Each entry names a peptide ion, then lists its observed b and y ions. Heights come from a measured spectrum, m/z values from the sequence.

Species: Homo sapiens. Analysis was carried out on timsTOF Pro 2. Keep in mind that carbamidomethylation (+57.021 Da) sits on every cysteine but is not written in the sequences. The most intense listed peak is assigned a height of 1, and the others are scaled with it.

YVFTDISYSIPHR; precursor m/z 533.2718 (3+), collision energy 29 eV
<pre>
205.119;0.23 y3++
263.139;0.23 b2
312.178;0.13 y2
386.709;0.21 y6++
409.231;1.00 y3
410.207;0.18 b3
486.767;0.27 y8++
511.255;0.18 b4
522.315;0.30 y4
544.280;0.18 y9++
594.804;0.04 y10++
609.347;0.74 y5
626.282;0.23 b5
668.338;0.11 y11++
717.872;0.11 y12++
739.366;0.09 b6
772.410;0.36 y6
859.442;0.40 y7
972.526;0.23 y8
1087.553;0.14 y9
1188.601;0.09 y10
</pre>

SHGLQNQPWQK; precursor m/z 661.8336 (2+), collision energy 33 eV
<pre>
225.098;0.52 b2
275.171;0.74 y2
282.120;0.93 b3
395.204;0.97 b4
461.251;0.84 y3
523.262;0.45 b5
558.303;0.48 y4
637.305;1.00 b6
686.362;0.43 y5
765.364;0.90 b7
800.405;0.21 y6
928.464;0.47 y7
1048.496;0.57 b9
1098.569;0.45 y9
1176.554;0.64 b10
</pre>

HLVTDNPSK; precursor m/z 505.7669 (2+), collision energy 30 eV
<pre>
251.150;0.80 b2
331.198;0.65 y3
350.219;0.79 b3
445.241;0.36 y4
451.266;0.25 b4
560.267;0.45 y5
566.293;1.00 b5
661.315;0.24 y6
680.336;0.86 b6
760.384;0.83 y7
864.421;0.10 b8
873.468;0.36 y8
</pre>

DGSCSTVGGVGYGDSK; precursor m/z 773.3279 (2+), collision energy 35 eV
<pre>
234.145;0.80 y2
349.172;1.00 y3
406.193;0.50 y4
608.198;0.20 b6
626.278;0.68 y6
725.346;0.26 y7
821.309;0.22 b9
839.389;0.22 y9
920.378;0.40 b10
1039.505;0.46 y11
1373.600;0.98 y14
</pre>

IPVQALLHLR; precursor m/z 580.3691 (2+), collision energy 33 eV
<pre>
310.213;0.17 b3
425.262;0.55 y3
509.308;0.37 b5
538.346;0.22 y4
651.430;0.43 y5
722.467;0.98 y6
850.526;1.00 y7
949.594;0.11 y8
</pre>

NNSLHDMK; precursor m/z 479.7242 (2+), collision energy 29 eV
<pre>
229.093;0.83 b2
278.153;0.64 y2
316.125;0.36 b3
393.180;1.00 y3
530.239;0.64 y4
566.268;0.65 b5
643.323;0.97 y5
681.295;0.60 b6
730.355;0.78 y6
844.398;0.61 y7
</pre>

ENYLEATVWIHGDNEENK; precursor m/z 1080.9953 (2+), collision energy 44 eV
<pre>
407.156;0.55 b3
520.240;0.55 b4
649.283;0.67 b5
720.320;0.86 b6
748.311;0.86 y6
805.332;0.24 y7
821.368;0.24 b7
942.391;0.83 y8
1055.475;1.00 y9
1106.515;0.29 b9
1241.555;0.67 y10
</pre>

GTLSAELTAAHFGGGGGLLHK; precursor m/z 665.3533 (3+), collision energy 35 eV
<pre>
272.160;0.40 b3
284.172;0.48 y2
359.193;0.42 b4
397.256;0.50 y3
430.230;0.22 b5
510.340;0.14 y4
540.291;0.65 y11++
559.272;0.10 b6
567.361;0.09 y5
575.809;0.45 y12++
611.328;0.47 y13++
624.383;0.24 y6
661.852;0.74 y14++
681.404;0.09 y7
718.394;1.00 y15++
738.426;0.42 y8
773.404;0.21 b8
782.915;0.74 y16++
795.447;0.35 y9
818.434;0.42 y17++
861.950;0.77 y18++
918.492;0.50 y19++
942.516;0.41 y10
1079.574;0.22 y11
1150.612;0.11 y12
1322.696;0.22 y14
</pre>

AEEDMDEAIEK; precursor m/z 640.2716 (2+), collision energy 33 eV
<pre>
276.155;0.40 y2
330.130;0.33 b3
389.239;0.42 y3
445.157;0.12 b4
460.277;0.34 y4
589.319;0.30 y5
704.346;1.00 y6
835.387;0.31 y7
950.414;0.39 y8
1079.456;0.10 y9
</pre>